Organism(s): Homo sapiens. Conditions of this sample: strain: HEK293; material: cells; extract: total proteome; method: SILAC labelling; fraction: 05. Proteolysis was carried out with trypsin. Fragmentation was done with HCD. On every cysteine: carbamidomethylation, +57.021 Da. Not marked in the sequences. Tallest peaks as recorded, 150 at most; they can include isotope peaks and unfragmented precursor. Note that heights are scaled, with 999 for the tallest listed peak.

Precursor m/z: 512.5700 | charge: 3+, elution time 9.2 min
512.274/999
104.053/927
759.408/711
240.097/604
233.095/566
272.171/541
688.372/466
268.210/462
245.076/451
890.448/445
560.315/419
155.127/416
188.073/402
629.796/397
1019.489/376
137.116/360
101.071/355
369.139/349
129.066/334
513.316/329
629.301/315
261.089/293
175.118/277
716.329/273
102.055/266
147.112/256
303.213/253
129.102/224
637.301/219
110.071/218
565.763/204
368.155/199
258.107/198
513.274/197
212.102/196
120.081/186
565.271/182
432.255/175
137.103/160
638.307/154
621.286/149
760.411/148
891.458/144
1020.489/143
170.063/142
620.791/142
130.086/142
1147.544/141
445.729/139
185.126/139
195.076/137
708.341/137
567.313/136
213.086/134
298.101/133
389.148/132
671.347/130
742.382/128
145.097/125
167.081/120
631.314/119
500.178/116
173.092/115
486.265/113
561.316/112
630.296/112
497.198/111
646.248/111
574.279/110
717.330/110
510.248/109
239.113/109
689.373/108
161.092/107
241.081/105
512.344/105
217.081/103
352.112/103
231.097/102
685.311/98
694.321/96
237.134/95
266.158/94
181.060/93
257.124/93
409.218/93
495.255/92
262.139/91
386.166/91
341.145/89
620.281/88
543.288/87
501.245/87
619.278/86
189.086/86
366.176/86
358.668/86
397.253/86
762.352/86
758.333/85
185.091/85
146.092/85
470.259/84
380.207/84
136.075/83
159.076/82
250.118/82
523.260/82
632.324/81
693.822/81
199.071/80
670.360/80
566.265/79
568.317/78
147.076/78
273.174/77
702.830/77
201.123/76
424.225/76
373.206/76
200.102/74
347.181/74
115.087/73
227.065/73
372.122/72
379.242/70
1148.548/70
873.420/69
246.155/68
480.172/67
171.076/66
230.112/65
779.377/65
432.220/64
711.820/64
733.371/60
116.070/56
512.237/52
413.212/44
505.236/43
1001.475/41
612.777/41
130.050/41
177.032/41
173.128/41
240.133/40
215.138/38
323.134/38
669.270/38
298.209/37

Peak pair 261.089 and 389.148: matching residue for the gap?
With a residue mass of 128.059, glutamine (Q) matches the gap of 128.059.

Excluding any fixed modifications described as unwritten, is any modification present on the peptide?
Modifications to report: none.

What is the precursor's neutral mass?
1534.688 Da [(m/z − 1.00728) × 3].

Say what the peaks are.
y1 (147.112); y2 (303.213); y3 (432.255); y4 (560.315); y5 (688.372); y6 (759.408); y6++ (380.207); y7 (890.448); y7++ (445.729); y8 (1019.489); y8++ (510.248); y9 (1147.544); y9++ (574.279); y11++ (702.830); b2 (261.089); b3 (389.148); b5 (646.248); y1-H2O (129.102); y1-NH3 (130.086); y4-NH3 (543.288); y5-H2O (670.360); y5-NH3 (671.347); y6-NH3 (742.382); y7-NH3 (873.420); y8-H2O (1001.475); y8-H2O++ (501.245); y9-H2O++ (565.271); y9-NH3++ (565.763); y10-H2O++ (629.301); y10-NH3++ (629.796); y11-H2O++ (693.822); y11-NH3++ (694.321); b3-NH3 (372.122); b4-NH3 (500.178); a2 (233.095); AQ internal (200.102); EQ-CO internal (230.112); EQ-H2O internal (240.097); QQ internal (257.124); EQ internal (258.107); EQQ-H2O internal (368.155); EQQ internal (386.166); Q immonium (101.071); E immonium (102.055); M immonium (104.053); y4 iso1 (561.316); y9-NH3++ iso1 (566.265); y10-NH3++ iso1 (630.296); y5 iso1 (689.373); y6 iso1 (760.411); y7 iso1 (891.458); y8 iso1 (1020.489); y9 iso1 (1148.548)

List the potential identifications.
MEQQEMAQQERK
Estimated confidence: very strong

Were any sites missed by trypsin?
1, after R11.

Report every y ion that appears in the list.
y1, y2, y3, y4, y5, y6, y7, y8, y9 and y11.

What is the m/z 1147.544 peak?
m/z 1147.544 is identified as y9, representing the last 9 residues (QEMAQQERK), charge 1+.

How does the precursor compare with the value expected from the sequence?
Taking 512.5695 as the calculated m/z, the error equals +0.9 ppm.